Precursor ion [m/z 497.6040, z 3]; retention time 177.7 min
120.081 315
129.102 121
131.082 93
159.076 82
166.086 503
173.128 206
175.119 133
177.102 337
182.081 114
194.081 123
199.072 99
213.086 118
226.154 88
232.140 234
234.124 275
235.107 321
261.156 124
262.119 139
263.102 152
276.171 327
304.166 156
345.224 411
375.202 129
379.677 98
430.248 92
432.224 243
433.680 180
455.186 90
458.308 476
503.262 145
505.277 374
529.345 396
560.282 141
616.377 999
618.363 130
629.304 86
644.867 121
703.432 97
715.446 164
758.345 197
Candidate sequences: {"[Carbamidomethyl]-FVQAGSEVSALLGR": "75%", "something else": "25%"}
Observed mass: 1489.790 Da
Assignments: 175.119 y1, 232.140 y2, 345.224 y3, 458.308 y4, 529.345 y5, 616.377 y6, 715.446 y7, 304.166 b2, 432.224 b3, 503.262 b4, 560.282 b5, 629.304 b6-H2O, 758.345 b7-H2O, 177.102 a1, 276.171 a2, 131.082 int SA-CO, 159.076 int SA, 120.081 imm(F)

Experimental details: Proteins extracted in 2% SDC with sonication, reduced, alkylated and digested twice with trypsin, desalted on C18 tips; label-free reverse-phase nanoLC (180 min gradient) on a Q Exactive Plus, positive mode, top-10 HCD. Conditions of this sample: organism: Synechococcus; treatment: cyanophage infection. Enzymatic digestion was performed using trypsin. The data were collected using HCD fragmentation.